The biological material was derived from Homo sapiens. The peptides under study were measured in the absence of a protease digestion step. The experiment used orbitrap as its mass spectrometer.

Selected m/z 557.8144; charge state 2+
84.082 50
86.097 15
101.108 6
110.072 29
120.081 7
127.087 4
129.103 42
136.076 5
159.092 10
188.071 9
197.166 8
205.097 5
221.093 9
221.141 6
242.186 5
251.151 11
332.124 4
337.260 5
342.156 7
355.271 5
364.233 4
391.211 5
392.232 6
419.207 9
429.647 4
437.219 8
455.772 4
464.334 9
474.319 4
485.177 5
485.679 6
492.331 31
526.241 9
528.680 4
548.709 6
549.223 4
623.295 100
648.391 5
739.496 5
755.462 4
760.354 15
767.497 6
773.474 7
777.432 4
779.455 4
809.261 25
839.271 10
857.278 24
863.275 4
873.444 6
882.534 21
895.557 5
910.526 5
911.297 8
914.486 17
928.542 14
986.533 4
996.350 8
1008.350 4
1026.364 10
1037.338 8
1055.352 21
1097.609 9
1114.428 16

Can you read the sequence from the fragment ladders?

The precursor at m/z 557.8144, charge 2+, has a neutral mass of 1113.614 Da.

y ions read from the C-terminal end; the starting point is water plus a proton (19.018):
y1 205.097: +186.079 = W
y2 342.156: +137.059 = H
y4 526.241: +184.085 = a gap (could be P + S, in either order)
y5 623.295: +97.054 = P
y6 760.354: +137.059 = H
y7 873.444: +113.090 = L/I
y8 986.533: +113.089 = L/I
From: last y ion; to: whole peptide (MH+); difference: 128.09 = K

With a proton (1.007) as the starting point, the b ladder from the N-terminus reads:
b2 242.186: +241.179 = a gap (could be K + L/I, in either order)
b3 355.271: +113.085 = L/I
b4 492.331: +137.060 = H
b? 773.474: +281.143 = a gap of unknown composition
b? 910.526: +137.052 = H
From the final b ion to the whole peptide (MH+ minus water): 186.08 = W

So far the sequence reads KLLHP{184.085}HW, with masses in place of the unread parts. L is written for L/I.

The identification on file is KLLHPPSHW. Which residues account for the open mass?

184.085: PS, 184.085 by calculation
Its calculated mass is 1113.608 Da, and the precursor gives 1113.614.

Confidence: near certain, 99%
Peaks accounted for: 205.097 -> y1, 342.156 -> y2, 526.241 -> y4, 623.295 -> y5, 760.354 -> y6, 873.444 -> y7, 437.219 -> y7 2+, 986.533 -> y8, 242.186 -> b2, 355.271 -> b3, 492.331 -> b4, 773.474 -> b7, 910.526 -> b8, 455.772 -> b8 2+, 337.260 -> b3-H2O, 474.319 -> b4-H2O, 755.462 -> b7-H2O, 101.108 -> a1, 464.334 -> a4, 882.534 -> a8, 364.233 -> int(LLH), 419.207 -> int(HPPS), 84.082 -> imm. K-NH3, 86.097 -> imm. L/I, 110.072 -> imm. H, 159.092 -> imm. W